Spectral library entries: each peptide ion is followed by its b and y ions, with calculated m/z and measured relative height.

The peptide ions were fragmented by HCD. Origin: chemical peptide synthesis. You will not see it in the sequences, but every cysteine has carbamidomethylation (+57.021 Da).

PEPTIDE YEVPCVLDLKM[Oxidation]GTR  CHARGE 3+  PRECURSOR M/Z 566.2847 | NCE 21
653.336;100(y(11)^2) 702.871;45(y(12)^2) 293.113;44(b(2)) 392.182;14(b(3)) 767.392;6(y(13)^2) 361.205;3(y(6)^2)
604.810;2(y(10)^2) 721.403;1(y(6)) 480.223;1(y(4)) 475.260;1(y(8)^2) 418.718;1(y(7)^2) 836.429;1(y(7))
949.514;1(y(8)) 608.318;1(y(5)) 976.444;1(b(8)) 524.795;1(y(9)^2) 748.333;1(b(6)) 333.188;1(y(3))
1048.582;1(y(9)) 175.119;1(y(1)) 304.663;1(y(5)^2) 649.265;1(b(5)) 489.234;1(b(4)) 861.417;1(b(7))
1089.529;1(b(9))

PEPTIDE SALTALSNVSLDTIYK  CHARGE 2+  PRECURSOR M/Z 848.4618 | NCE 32
1139.594;100(y(10)) 839.451;77(y(7)) 147.113;77(y(1)) 272.160;59(b(3)) 159.076;52(b(2)) 1252.678;51(y(11))
1323.715;45(y(12)) 444.245;37(b(5)) 310.176;36(y(2)) 938.519;35(y(8)) 639.335;33(y(5)) 524.308;32(y(4))
373.208;31(b(4)) 1052.562;30(y(9)) 1424.763;30(y(13)) 752.419;24(y(6)) 423.260;10(y(3))

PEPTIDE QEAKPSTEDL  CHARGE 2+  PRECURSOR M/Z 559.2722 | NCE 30
132.102;100(y(1)) 247.129;87(y(2)) 493.725;72(b(9)^2) 661.304;66(y(6)) 860.436;52(y(8)) 986.443;39(b(9))
258.108;29(b(2))